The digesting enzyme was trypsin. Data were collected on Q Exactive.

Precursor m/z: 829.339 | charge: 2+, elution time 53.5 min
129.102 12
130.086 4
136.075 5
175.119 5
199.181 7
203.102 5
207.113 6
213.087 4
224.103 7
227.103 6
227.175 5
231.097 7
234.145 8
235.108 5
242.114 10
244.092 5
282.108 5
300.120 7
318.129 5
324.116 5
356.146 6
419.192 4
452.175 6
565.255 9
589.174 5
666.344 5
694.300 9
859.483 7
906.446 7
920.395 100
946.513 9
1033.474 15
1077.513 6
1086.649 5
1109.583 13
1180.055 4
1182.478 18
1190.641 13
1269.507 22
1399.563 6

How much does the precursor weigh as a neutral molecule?
It comes to 1656.663 Da, via (m/z − 1.00728) × 2.

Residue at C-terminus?
Arginine (R)

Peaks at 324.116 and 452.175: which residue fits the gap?
The gap amounts to 128.059; the matching residue is glutamine (Q) at residue mass 128.059.

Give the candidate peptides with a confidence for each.
ASTESC[+45.9877]LPEEIQC[+45.9877]R (99%)

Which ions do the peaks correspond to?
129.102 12 unknown
130.086 4 unknown
136.075 5 unknown
175.119 5 y1+
199.181 7 unknown
203.102 5 int. TE-CO
207.113 6 unknown
213.087 4 int. TE-H2O
224.103 7 unknown
227.103 6 int. PE
227.175 5 unknown
231.097 7 int. TE
234.145 8 unknown
235.108 5 unknown
242.114 10 b3-H2O+
244.092 5 unknown
282.108 5 unknown
300.120 7 int. STE-H2O
318.129 5 int. STE
324.116 5 y2+
356.146 6 int. PEE
419.192 4 unknown
452.175 6 y3+
565.255 9 y4+
589.174 5 unknown
666.344 5 unknown
694.300 9 y5+
859.483 7 unknown
906.446 7 unknown
920.395 100 y7+
946.513 9 unknown
1033.474 15 y8+
1077.513 6 unknown
1086.649 5 unknown
1109.583 13 unknown
1180.055 4 unknown
1182.478 18 y9+
1190.641 13 unknown
1269.507 22 y10+
1399.563 6 unknown

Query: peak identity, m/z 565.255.
You are looking at y4+ at m/z 565.255, which corresponds to the last 4 residues (IQCR), charge 1+.

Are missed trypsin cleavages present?
No, none.